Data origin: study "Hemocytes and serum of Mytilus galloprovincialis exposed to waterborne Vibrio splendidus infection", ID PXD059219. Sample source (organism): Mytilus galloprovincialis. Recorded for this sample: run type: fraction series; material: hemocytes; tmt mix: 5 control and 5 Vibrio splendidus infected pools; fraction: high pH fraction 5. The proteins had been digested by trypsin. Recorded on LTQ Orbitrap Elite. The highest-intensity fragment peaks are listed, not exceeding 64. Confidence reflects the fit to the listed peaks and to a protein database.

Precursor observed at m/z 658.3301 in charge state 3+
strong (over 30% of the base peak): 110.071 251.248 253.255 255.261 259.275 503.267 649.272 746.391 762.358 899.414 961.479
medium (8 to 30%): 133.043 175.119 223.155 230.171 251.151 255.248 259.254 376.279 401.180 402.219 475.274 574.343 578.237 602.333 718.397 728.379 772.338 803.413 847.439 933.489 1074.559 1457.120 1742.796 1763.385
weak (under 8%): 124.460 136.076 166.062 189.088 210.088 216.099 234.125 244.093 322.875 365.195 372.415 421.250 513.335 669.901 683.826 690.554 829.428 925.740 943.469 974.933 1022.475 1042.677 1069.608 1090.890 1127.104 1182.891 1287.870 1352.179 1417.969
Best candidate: [TMT6plex]-GDTVGSTNLHLAC[Carbamidomethyl]NER [99%]
Modified residues: a TMT 6/10/11-plex tag on the N-terminus and carbamidomethylation on C13
Formula: C77[13C]4H134N25[15N]O29S
Calculated monoisotopic mass: 1971.9635 Da
Precursor error: +2.5 ppm
Explained intensity: 66%
Cleavages seen: 11 of 15
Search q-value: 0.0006
Protein: Neurexin (MGAL_10B013425, A0A8B6FDZ2)
Residues: 247-262
Neutral mass: 1971.968 Da
What each peak is: 175.119 is y1 +R | 578.237 is y4 +C[Carbamidomethyl]NE | 649.272 is y5 +A | 762.358 is y6 +L | 899.414 is y7 +H | 402.219 is b2 +[TMT6plex]-GD | 503.267 is b3 +T | 602.333 is b4 +V | 746.391 is b6 +GS | 847.439 is b7 +T | 961.479 is b8 +N | 1074.559 is b9 +L | 401.180 is y3-NH3 | 728.379 is b6-H2O | 829.428 is b7-H2O | 943.469 is b8-H2O | 475.274 is a3 | 574.343 is a4 | 718.397 is a6 | 933.489 is a8 | 189.088 is internal ST | 216.099 is internal TN | 223.155 is internal LH-CO | 244.093 is internal NE | 251.151 is internal LH | 365.195 is internal NLH | 110.071 is Imm-H | 133.043 is Imm-C(cam) | 230.171 is intact tag